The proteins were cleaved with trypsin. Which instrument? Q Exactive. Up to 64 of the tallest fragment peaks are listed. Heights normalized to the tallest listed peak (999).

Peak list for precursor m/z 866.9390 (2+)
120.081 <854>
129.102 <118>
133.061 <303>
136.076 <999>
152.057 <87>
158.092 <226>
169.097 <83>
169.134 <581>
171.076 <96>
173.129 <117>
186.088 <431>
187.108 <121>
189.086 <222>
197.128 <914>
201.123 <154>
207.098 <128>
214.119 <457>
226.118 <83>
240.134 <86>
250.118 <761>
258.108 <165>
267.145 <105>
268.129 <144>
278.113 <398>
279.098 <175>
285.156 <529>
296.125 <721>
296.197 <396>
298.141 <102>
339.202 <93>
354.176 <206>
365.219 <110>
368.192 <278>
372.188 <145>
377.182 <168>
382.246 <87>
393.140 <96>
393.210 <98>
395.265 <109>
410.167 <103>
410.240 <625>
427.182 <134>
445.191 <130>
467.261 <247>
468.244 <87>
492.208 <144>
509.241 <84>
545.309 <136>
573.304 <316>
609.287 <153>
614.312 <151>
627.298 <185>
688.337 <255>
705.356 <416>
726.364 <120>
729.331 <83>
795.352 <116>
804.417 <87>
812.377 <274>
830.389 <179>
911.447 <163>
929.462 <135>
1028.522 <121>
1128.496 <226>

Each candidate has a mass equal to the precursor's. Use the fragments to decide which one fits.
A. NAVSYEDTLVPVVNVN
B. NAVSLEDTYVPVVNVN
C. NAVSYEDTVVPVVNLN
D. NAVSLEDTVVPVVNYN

The answer is NAVSLEDTVVPVVNYN, option D. Matched b and y ion counts: 4 for A, 7 for B, 4 for C and 13 for D.

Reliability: 99%
Peaks accounted for:
133.061 y1
296.125 y2
410.167 y3
509.241 y4
705.356 y6
804.417 y7
186.088 b2
285.156 b3
372.188 b4
614.312 b6
830.389 b8
929.462 b9
1028.522 b10
278.113 y2-H2O
279.098 y2-NH3
393.140 y3-NH3
492.208 y4-NH3
688.337 y6-NH3
267.145 b3-H2O
268.129 b3-NH3
354.176 b4-H2O
467.261 b5-H2O
468.244 b5-NH3
812.377 b8-H2O
911.447 b9-H2O
158.092 a2
169.097 internal-VS-H2O
169.134 internal-VP-CO
173.129 internal-SL-CO
187.108 internal-VS
197.128 internal-VP
201.123 internal-SL
214.119 internal-VN
296.197 internal-VVP
377.182 internal-VNY
395.265 internal-VVPV
410.240 internal-PVVN
445.191 internal-SLED
573.304 internal-PVVNY
136.076 imm Y